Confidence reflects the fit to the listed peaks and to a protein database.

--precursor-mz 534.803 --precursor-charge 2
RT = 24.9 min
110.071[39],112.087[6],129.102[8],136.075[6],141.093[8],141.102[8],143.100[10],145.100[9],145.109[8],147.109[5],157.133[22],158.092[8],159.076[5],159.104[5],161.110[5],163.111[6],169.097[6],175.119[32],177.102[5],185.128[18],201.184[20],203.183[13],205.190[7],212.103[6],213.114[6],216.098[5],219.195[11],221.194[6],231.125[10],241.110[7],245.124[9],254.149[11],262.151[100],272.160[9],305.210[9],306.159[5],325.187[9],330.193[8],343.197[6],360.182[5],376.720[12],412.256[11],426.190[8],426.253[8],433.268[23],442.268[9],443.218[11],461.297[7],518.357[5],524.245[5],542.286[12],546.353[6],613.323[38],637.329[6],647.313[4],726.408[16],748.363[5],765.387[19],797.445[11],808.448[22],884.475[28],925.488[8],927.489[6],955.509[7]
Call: LASAIAVHMR
Confidence: almost certain
Mods: none
Elemental formula: C46H81N15O12S
Intensity explained: 38%
Cleavages seen: 9 of 9
Precursor neutral mass: 1067.591 Da
Fragment annotation: immonium H at 110.071, immonium R-NH3 at 112.087, a2 at 157.133, y1-NH3 at 158.092, y1 at 175.119, b2 at 185.128, b3-H2O at 254.149, b3 at 272.160, y2 at 306.159, b4-H2O at 325.187, b4 at 343.197, y3-NH3 at 426.190, y3 at 443.218, y4 at 542.286, y5 at 613.323, y6 at 726.408, y7 at 797.445, y8 at 884.475, y9 at 955.509

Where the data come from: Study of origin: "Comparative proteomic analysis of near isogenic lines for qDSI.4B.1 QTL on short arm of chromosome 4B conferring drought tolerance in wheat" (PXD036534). Sample source (organism): Triticum aestivum. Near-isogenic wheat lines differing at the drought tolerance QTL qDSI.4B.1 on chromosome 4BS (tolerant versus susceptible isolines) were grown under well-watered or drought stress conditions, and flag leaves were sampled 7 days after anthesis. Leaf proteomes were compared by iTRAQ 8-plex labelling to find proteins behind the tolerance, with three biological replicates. Sample conditions: strain: near-isogenic line pair qDSI.4B.1-8; material: flag leaf; time: 7 days after anthesis; fraction: 8. Proteins were digested with trypsin. Data were collected on Q Exactive HF.